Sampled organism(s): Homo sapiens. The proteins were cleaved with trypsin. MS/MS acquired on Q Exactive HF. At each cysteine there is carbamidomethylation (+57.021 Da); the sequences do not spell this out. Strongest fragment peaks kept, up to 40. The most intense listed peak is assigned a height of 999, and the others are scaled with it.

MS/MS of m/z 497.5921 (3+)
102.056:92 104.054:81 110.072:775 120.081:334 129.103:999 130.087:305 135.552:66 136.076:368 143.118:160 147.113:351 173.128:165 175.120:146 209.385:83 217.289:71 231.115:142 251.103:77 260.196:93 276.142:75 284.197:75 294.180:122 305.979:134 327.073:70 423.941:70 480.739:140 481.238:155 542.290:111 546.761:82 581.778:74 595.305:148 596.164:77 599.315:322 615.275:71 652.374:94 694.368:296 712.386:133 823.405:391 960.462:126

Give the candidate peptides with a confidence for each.
KTVAMHEVFLCR
Reliability: very high

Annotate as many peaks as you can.
102.056 = immonium E, 104.054 = immonium M, 110.072 = immonium H, 120.081 = immonium F, 175.120 = y1, 480.739 = y7²⁺, 481.238 = y7²⁺ M+1, 581.778 = y9²⁺, 595.305 = y4, 694.368 = y5, 823.405 = y6, 960.462 = y7

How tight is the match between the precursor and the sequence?
The calculated m/z equals 497.5917; accordingly, the error equals +0.7 ppm.